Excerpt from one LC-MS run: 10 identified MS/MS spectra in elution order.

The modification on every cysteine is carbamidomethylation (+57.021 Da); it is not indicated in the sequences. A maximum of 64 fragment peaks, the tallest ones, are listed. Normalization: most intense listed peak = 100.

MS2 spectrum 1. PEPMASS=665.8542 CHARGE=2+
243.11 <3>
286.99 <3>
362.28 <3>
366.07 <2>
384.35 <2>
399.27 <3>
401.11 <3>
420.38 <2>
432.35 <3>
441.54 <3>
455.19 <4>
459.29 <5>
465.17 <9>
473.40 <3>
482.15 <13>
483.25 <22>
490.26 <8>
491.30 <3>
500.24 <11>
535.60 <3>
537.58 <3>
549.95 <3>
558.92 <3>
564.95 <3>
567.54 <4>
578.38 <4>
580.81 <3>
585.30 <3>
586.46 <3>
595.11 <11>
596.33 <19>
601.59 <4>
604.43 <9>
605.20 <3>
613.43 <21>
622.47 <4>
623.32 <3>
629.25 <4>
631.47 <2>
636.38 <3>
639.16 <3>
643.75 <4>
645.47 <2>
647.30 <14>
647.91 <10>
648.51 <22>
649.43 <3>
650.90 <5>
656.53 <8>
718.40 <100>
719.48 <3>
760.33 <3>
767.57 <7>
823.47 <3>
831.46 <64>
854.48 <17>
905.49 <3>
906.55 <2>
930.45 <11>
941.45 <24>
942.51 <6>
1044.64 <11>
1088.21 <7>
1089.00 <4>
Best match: SAGANVIPSSTGAAK
Posterior probability: 90%
Precursor neutral mass: 1329.694 Da
Fragment assignments: 401.11 is b5, 482.15 is b6-H2O, 483.25 is b6-NH3, 500.24 is b6, 596.33 is b7-NH3, 613.43 is b7, 718.40 is y8, 719.48 is y8 M+1, 831.46 is y9, 930.45 is y10, 1044.64 is y11

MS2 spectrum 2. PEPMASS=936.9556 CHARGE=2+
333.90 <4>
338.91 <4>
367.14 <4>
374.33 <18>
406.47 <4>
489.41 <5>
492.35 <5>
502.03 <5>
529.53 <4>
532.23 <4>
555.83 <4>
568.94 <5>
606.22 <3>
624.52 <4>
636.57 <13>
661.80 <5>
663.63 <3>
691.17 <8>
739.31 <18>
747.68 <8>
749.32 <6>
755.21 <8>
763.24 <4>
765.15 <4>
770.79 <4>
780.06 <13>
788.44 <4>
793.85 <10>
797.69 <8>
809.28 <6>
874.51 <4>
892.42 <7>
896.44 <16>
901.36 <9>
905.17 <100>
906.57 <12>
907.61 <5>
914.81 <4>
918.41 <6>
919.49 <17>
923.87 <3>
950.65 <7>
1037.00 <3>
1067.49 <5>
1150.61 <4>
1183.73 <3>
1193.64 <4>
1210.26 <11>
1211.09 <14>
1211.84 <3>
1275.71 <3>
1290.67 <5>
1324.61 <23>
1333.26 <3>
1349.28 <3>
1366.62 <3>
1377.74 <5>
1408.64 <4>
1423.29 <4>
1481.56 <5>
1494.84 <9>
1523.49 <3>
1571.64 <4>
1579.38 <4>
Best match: SQVSM(ox)NPYNTVFDAKR
Posterior probability: 98%
Precursor neutral mass: 1871.897 Da
Fragment assignments: 374.33 is y3, 489.41 is y4, 532.23 is b5-NH3, 636.57 is y5, 780.06 is y13++, 906.57 is b8-NH3, 907.61 is b8-NH3 M+1, 950.65 is y8, 1193.64 is y10-NH3, 1324.61 is y11, 1366.62 is b12-H2O

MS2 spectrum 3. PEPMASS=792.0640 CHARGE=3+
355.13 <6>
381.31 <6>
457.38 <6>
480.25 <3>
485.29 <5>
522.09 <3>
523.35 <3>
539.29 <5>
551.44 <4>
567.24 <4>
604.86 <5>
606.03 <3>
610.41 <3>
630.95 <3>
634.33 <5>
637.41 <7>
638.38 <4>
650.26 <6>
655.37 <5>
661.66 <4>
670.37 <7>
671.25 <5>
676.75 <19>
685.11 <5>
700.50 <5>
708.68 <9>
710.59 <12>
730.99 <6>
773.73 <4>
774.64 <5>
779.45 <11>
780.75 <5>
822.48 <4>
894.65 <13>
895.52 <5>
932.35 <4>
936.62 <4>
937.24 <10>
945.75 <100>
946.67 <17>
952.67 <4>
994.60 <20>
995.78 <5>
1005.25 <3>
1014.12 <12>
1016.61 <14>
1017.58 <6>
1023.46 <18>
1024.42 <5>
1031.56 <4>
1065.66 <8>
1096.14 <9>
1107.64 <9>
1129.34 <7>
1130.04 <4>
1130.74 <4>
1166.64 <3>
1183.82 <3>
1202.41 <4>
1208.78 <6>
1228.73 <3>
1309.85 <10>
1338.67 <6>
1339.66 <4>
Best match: ALYHPEQIITGKEDAANNYAR
Posterior probability: 99%
Precursor neutral mass: 2373.170 Da
Fragment assignments: 485.29 is b4, 523.35 is y4, 637.41 is y5, 676.75 is b12++ or y18+++, 708.68 is y6, 710.59 is b19+++, 779.45 is y7, 822.48 is b7-NH3, 894.65 is y8, 895.52 is y8 M+1, 945.75 is y17++, 952.67 is b8, 1014.12 is y18++, 1023.46 is y9, 1024.42 is y9 M+1, 1065.66 is b9, 1166.64 is b10, 1208.78 is y11, 1309.85 is y12

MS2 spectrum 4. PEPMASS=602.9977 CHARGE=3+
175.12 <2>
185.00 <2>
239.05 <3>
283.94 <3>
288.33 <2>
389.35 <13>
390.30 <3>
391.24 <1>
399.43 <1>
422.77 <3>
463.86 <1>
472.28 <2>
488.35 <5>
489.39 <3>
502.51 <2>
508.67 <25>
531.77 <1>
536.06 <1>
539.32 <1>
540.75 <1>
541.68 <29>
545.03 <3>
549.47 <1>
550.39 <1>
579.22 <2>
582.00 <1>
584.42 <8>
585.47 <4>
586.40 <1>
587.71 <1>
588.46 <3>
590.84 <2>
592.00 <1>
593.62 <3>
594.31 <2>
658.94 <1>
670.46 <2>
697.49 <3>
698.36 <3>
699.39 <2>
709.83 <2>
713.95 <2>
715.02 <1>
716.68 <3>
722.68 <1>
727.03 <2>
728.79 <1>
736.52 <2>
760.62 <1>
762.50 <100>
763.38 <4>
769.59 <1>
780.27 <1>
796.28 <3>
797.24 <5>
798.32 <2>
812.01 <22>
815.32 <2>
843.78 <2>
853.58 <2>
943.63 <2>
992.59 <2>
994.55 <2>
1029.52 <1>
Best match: AIVPSGASTGIHEAVELR
Posterior probability: 99%
Precursor neutral mass: 1805.971 Da
Fragment assignments: 185.00 is b2, 283.94 is b3, 508.67 is y15+++, 541.68 is y16+++, 698.36 is y6-H2O, 699.39 is y6-H2O M+1, 713.95 is y14++, 762.50 is y15++, 812.01 is y16++

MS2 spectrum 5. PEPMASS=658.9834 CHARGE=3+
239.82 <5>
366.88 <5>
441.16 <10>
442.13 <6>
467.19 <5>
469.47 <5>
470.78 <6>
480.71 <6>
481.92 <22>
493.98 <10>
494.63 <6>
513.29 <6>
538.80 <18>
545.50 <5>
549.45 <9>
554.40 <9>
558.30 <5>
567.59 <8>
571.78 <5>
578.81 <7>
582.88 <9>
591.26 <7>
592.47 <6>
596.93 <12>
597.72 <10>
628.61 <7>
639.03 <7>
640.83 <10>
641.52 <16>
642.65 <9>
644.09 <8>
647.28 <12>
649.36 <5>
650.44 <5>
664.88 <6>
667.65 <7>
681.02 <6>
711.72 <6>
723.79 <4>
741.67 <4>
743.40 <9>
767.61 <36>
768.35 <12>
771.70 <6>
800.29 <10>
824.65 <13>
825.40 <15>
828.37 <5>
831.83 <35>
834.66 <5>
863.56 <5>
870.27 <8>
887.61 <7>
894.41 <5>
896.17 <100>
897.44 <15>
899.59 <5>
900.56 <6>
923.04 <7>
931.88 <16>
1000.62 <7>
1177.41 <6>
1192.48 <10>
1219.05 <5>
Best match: LAEQAERYDDMVLYMK
Posterior probability: 99%
Precursor neutral mass: 1973.928 Da
Fragment assignments: 441.16 is y3, 513.29 is b5, 538.80 is b9++, 554.40 is y4, 667.65 is y10++, 767.61 is y12++, 768.35 is b13++, 831.83 is y13++, 896.17 is y14++, 899.59 is y7, 931.88 is y15++

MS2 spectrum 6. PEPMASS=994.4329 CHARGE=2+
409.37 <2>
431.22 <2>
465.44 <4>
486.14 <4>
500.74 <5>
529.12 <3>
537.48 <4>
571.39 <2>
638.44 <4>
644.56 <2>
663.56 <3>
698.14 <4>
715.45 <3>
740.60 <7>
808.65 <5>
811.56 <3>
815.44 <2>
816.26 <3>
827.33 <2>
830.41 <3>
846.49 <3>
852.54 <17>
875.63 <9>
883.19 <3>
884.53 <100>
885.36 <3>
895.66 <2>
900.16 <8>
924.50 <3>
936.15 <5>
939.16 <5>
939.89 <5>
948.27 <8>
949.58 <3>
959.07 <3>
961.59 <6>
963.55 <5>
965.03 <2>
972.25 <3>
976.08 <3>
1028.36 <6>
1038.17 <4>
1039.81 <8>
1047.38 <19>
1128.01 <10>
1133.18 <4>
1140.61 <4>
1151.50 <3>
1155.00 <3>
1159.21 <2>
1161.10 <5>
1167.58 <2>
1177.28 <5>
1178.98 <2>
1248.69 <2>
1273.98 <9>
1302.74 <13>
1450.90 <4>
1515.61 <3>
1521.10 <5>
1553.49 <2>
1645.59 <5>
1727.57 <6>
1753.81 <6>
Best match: GYPGYM(ox)YTDLACLYER
Posterior probability: 90%
Precursor neutral mass: 1986.851 Da
Fragment assignments: 740.60 is y5, 811.56 is y6, 830.41 is b7-H2O, 875.63 is y14-H2O++, 884.53 is y14++, 924.50 is y7, 949.58 is b8, 1039.81 is y8, 1140.61 is y9, 1248.69 is b11, 1450.90 is y11

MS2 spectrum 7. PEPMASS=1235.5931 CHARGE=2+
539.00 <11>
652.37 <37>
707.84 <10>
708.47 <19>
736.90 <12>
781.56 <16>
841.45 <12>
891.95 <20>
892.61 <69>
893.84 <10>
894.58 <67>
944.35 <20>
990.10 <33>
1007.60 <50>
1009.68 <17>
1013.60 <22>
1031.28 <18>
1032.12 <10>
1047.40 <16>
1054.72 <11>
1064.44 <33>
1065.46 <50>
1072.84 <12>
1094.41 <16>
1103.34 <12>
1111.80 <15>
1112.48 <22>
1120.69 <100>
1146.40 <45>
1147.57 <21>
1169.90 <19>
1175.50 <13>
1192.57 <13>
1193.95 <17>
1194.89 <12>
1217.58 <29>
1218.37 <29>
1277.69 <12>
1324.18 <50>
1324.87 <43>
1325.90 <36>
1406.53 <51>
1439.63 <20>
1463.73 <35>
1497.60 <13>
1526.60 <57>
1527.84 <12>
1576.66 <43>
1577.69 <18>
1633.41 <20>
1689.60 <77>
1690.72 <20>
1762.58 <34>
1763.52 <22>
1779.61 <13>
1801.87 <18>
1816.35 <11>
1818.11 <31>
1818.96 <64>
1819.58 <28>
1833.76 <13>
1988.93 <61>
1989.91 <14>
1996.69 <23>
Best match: MVHNGIEYSDMEGIGEAYTILK
Posterior probability: 99%
Precursor neutral mass: 2469.172 Da
Fragment assignments: 539.00 is b5, 652.37 is b6, 708.47 is y6, 781.56 is b7, 894.58 is y8, 944.35 is b8, 1007.60 is y9, 1013.60 is b9-H2O, 1031.28 is b9, 1032.12 is b9 M+1, 1064.44 is y10, 1120.69 is y20++, 1146.40 is b10, 1147.57 is b10 M+1, 1169.90 is y21++, 1277.69 is b11, 1324.87 is y12, 1325.90 is y12 M+1, 1406.53 is b12, 1439.63 is y13, 1463.73 is b13, 1526.60 is y14, 1576.66 is b14, 1577.69 is b14 M+1, 1689.60 is y15, 1690.72 is y15 M+1, 1762.58 is b16, 1763.52 is b16 M+1, 1801.87 is y16-NH3, 1818.96 is y16, 1833.76 is b17, 1988.93 is y18, 1989.91 is y18 M+1, 1996.69 is b18

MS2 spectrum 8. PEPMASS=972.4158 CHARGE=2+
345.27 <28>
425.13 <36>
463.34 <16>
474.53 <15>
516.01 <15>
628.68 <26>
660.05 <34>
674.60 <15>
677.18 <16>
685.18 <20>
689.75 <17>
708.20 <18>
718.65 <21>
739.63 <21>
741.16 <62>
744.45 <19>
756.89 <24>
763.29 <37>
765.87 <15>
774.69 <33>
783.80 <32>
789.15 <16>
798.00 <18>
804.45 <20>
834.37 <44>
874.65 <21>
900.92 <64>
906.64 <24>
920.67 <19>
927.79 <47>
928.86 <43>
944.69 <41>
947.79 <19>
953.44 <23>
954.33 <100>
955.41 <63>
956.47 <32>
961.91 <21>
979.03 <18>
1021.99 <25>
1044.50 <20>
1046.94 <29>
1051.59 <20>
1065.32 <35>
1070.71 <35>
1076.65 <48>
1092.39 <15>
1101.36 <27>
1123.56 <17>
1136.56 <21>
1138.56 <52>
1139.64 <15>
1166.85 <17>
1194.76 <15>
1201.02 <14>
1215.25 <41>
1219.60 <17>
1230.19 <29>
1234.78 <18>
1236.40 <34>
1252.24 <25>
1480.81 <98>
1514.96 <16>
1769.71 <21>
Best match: MSMNPFCEIACEEAVR
Posterior probability: 99%
Precursor neutral mass: 1942.817 Da
Fragment assignments: 345.27 is y3, 474.53 is y8++ or y4, 708.20 is b6, 741.16 is y12++, 763.29 is y6, 798.00 is y13++, 834.37 is y7, 1076.65 is y9, 1092.39 is b9-H2O, 1219.60 is y10-NH3, 1236.40 is y10, 1480.81 is y12, 1769.71 is b15

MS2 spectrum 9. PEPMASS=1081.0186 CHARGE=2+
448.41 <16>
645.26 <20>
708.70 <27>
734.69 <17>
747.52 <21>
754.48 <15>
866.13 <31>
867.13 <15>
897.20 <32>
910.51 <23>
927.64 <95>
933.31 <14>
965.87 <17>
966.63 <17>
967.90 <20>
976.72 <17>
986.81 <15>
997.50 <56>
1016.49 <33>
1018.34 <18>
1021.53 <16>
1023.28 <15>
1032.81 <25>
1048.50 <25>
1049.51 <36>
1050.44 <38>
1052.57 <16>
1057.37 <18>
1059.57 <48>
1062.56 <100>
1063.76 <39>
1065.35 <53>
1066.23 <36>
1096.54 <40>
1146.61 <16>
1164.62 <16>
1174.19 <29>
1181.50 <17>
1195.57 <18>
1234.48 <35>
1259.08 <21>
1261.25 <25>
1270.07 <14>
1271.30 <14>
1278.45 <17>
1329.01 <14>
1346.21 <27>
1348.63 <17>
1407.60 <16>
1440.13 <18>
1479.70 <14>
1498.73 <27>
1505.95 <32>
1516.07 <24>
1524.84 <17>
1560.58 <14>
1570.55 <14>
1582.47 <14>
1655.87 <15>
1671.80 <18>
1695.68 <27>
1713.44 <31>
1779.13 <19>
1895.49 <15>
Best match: GVLGYTDEMVVSSDFIGDTR
Posterior probability: 90%
Precursor neutral mass: 2160.023 Da
Fragment assignments: 448.41 is y4, 910.51 is y8, 997.50 is y9, 1052.57 is y19++, 1065.35 is b10, 1066.23 is b10 M+1, 1096.54 is y10, 1146.61 is b11-H2O, 1164.62 is b11, 1195.57 is y11, 1570.55 is y14, 1671.80 is y15, 1695.68 is b16-H2O

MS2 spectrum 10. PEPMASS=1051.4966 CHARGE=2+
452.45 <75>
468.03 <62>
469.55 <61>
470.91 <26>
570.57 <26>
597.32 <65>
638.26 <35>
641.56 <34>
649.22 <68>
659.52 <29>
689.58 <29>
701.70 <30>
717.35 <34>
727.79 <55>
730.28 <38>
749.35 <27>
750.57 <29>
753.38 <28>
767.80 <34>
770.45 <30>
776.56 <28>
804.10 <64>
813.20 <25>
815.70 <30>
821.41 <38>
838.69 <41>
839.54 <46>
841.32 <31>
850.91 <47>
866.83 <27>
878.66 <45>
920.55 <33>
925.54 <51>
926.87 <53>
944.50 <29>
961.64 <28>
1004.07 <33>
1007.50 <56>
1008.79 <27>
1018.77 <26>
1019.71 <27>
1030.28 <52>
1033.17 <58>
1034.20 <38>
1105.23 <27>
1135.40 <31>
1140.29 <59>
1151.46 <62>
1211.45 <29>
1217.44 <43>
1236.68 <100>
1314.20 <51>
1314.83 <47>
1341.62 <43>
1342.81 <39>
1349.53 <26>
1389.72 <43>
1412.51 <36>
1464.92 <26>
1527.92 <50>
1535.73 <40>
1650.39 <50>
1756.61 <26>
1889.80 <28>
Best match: PDYVLAEYVWIDADGGYR
Posterior probability: 99%
Precursor neutral mass: 2100.979 Da
Fragment assignments: 452.45 is y4, 638.26 is y6, 659.52 is b6, 753.38 is y7, 770.45 is b7-H2O, 1151.46 is y10, 1236.68 is b10, 1314.83 is y11, 1349.53 is b11, 1464.92 is b12, 1535.73 is b13, 1889.80 is y16

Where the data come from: Sample conditions: organism: Thraustochytrium sp; strain: ATCC 26185; material: cells; treatment: NaCl 0 g/L. Digestion was done with trypsin. Dissociation method: CID. Low-resolution MS/MS; allow 0.5 m/z on fragment masses.